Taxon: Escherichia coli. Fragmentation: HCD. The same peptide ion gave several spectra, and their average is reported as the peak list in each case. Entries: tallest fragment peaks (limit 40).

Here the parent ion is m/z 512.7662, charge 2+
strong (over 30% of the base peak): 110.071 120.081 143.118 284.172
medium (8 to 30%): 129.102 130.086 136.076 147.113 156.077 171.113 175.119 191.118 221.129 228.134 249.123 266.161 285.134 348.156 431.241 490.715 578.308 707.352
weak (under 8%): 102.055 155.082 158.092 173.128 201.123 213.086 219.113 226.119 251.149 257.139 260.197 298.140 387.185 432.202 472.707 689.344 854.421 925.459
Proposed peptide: VAFEFFHK
How sure: 99%
Formula: C52H69N11O11 | Calculated mass: 1023.5178 Da | Share of listed intensity explained: 71% | Protein match: Xylose isomerase (xylA, P00944) | Organism: Escherichia coli | Order not shown by the fragments: none
Peak assignments: y1 +K at 147.113 | y2 +H at 284.172 | y3 +F at 431.241 | y4 +F at 578.308 | y5 +E at 707.352 | y6 +F at 854.421 | y7 +A at 925.459 | b2 +VA at 171.113 | y1-H2O at 129.102 | y1-NH3 at 130.086 | y2-H2O at 266.161 | y5-H2O at 689.344 | a2 at 143.118 | AF-CO internal at 191.118 | AF internal at 219.113 | FH-CO internal at 257.139 | FH internal at 285.134 | AFE internal at 348.156 | FFH internal at 432.202 | imm. E at 102.055 | imm. H at 110.071 | imm. F at 120.081